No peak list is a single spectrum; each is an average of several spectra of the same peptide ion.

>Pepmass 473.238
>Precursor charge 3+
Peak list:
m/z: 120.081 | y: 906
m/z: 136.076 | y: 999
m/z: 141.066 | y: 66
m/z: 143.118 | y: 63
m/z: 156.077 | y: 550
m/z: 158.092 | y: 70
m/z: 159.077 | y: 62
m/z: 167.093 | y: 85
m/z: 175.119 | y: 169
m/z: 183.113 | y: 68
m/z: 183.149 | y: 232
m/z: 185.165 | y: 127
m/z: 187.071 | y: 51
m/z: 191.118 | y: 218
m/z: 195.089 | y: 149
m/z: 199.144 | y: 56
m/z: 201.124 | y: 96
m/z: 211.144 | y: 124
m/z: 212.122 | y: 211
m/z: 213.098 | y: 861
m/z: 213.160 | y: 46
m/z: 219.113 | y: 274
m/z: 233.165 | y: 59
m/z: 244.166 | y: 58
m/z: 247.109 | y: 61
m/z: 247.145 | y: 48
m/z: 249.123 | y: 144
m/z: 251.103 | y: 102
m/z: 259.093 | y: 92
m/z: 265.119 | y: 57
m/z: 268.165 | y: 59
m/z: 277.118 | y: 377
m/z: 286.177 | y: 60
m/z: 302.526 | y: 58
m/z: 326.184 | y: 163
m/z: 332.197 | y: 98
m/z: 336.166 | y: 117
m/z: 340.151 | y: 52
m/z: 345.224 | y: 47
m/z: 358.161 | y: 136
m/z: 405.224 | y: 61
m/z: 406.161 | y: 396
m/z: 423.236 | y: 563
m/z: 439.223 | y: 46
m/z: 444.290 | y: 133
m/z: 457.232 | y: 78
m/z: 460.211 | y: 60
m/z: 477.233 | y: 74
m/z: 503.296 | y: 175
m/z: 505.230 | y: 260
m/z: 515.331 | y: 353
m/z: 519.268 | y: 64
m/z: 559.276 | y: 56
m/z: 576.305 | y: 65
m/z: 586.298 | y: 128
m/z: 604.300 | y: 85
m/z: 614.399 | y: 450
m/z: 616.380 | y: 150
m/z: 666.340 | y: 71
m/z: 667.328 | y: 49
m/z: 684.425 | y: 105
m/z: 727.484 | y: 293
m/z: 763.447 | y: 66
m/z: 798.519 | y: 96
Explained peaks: 156.077 [y1] | 213.098 [y2] | 326.184 [y3] | 423.236 [y4] | 212.122 [y4(2+)] | 586.298 [y5] | 277.118 [b2] | 406.161 [b3] | 505.230 [b4] | 604.300 [b5] | 195.089 [y2-H2O] | 405.224 [y4-H2O] | 249.123 [a2] | 477.233 [a4] | 576.305 [a5] | 183.149 [int PI-CO] | 199.144 [int VV] | 211.144 [int PI] | 259.093 [int EE] | 268.165 [int PIG] | 340.151 [int EEV-H2O] | 358.161 [int EEV] | 457.232 [int EEVV] | 120.081 [imm F] | 136.076 [imm Y]
Peptide call: FEEVVVEYPIGH, 99%
Explained intensity: 61% | Bond coverage: 9 of 11 | Source protein: 2-methylcitrate dehydratase (prpD, P77243) | Position in protein: 417-428

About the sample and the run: The sample was sourced from Escherichia coli. Fragmentation was carried out by HCD.